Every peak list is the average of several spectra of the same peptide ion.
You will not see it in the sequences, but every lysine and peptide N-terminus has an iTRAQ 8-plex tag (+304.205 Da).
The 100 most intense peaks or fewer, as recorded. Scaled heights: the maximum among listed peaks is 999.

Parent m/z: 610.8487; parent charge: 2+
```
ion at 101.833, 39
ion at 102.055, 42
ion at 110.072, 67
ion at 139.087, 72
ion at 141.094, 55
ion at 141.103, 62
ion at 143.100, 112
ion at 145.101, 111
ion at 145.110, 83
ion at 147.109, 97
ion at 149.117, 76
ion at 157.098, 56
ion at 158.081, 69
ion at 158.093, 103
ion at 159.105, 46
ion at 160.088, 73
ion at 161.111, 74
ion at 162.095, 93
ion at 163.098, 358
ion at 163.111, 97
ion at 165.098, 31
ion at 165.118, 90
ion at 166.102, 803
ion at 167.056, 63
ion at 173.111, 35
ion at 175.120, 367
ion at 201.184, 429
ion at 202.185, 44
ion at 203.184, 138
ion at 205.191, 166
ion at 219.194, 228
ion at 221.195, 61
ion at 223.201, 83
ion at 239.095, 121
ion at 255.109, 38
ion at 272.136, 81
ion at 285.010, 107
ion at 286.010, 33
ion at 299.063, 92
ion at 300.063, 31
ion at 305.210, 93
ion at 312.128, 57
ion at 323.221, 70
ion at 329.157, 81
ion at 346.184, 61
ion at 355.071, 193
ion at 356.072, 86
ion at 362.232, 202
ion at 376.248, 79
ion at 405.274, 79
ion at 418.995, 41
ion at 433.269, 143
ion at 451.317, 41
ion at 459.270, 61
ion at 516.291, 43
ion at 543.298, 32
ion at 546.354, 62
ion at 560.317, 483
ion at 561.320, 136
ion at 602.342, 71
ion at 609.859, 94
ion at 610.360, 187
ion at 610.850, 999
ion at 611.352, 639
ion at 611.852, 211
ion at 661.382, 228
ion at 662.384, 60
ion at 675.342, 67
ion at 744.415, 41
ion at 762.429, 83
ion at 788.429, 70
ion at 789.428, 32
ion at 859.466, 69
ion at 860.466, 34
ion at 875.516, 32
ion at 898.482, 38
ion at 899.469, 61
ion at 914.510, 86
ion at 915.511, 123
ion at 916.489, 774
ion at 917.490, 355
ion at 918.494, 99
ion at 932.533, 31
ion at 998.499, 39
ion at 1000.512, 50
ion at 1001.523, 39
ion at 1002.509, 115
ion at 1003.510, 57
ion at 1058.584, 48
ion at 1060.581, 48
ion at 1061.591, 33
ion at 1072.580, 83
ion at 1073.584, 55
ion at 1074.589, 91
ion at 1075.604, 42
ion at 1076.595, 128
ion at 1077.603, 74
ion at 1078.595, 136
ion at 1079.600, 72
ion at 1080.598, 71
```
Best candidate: GALDTLGNR
Assignment confidence: near certain, 99%
Elemental formula: C44[13C]7H89N16[15N]O17
Calculated monoisotopic mass: 1219.6828 Da
Bonds covered: 8 of 8
Order not fixed by the main ion series: none
Identified fragments:
y1-NH3 158.09
y1 175.12
y2-NH3 272.14
intact tag 305.21
y3-NH3 329.16
y3 346.18
b1 362.23
a2 405.27
b2 433.27
y4 459.27
y5-NH3 543.30
b3 546.35
y5 560.32
y5 13C 561.32
precursor-NH3²⁺ 602.34
precursor²⁺ 610.85
precursor²⁺ 13C 611.35
precursor²⁺ 13C2 611.85
b4 661.38
b4 13C 662.38
y6 675.34
b5-H2O 744.42
b5 762.43
y7 788.43
y7 13C 789.43
y8 859.47
y8 13C 860.47
b6 875.52
b7 932.53

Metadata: Material from Escherichia coli was analysed. The technique used to fragment the peptides was HCD.